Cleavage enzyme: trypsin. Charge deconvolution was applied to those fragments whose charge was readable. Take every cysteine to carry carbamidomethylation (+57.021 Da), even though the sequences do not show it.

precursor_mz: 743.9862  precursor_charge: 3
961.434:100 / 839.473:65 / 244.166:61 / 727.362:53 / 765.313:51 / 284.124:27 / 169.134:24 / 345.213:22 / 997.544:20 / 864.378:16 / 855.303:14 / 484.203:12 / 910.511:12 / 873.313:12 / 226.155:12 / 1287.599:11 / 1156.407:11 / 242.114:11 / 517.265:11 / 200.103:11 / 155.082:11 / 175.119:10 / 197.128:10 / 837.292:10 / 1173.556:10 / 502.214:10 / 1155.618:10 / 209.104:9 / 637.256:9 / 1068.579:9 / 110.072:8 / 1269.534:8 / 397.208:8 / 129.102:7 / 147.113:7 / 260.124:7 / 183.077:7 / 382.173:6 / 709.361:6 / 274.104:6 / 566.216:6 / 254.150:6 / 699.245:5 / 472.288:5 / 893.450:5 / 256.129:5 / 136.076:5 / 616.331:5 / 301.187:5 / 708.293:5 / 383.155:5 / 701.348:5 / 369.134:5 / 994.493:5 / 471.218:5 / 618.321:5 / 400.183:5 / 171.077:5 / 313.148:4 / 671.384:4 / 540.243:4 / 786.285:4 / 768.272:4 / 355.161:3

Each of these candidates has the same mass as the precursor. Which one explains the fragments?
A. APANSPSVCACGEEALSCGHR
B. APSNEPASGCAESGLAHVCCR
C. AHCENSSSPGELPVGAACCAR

Choose C, AHCENSSSPGELPVGAACCAR. Ion types: b and y; matched: 1 for A, 2 for B and 13 for C.

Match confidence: near certain
Fragment annotation:
961.434 → y9
765.313 → y7
284.124 → PGE internal
864.378 → y8
855.303 → b8-H2O
873.313 → b8
242.114 → SPG internal
200.103 → GAA internal
175.119 → y1
209.104 → b2
637.256 → y5
110.072 → imm. H
397.208 → PGEL internal
566.216 → y4
254.150 → PVG internal
699.245 → b6
708.293 → y6
383.155 → y7^2
369.134 → b3
786.285 → b7
768.272 → b7-H2O